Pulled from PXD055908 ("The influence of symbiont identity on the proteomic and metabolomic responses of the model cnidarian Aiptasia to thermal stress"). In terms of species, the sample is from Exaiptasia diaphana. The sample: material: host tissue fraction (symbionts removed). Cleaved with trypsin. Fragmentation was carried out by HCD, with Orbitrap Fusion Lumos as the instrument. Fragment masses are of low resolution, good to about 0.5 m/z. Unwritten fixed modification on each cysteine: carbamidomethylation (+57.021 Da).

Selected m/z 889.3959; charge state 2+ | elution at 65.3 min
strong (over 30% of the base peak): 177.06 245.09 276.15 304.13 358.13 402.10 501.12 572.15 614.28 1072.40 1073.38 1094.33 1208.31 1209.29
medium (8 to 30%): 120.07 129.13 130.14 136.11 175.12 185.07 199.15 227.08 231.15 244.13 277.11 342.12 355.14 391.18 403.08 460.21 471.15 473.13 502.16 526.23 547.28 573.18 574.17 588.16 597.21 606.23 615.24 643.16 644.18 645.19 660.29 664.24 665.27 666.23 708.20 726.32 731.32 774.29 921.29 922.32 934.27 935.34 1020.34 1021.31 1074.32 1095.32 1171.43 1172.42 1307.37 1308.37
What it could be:
#1 EDILVNCCCPGWVR (99%)
Molecular formula: C74H116N22O23S3 | Calculated monoisotopic mass: 1776.7746 Da | Bond coverage: 10 of 13 | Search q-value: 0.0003 | Taxon: Exaiptasia diaphana | Precursor neutral mass: 1776.777 Da
Peak labels: y1 at 175.12, b2-H2O at 227.08, b2 at 245.09, b3 at 358.13, y3 at 460.21, b4 at 471.15, y5-NH3 at 597.21, y5 at 614.28, y5 isotope at 615.24, y6 at 774.29, y7 at 934.27, y8 at 1094.33, y8 isotope at 1095.32, y9 at 1208.31, y9 isotope at 1209.29, y10 at 1307.37, y10 isotope at 1308.37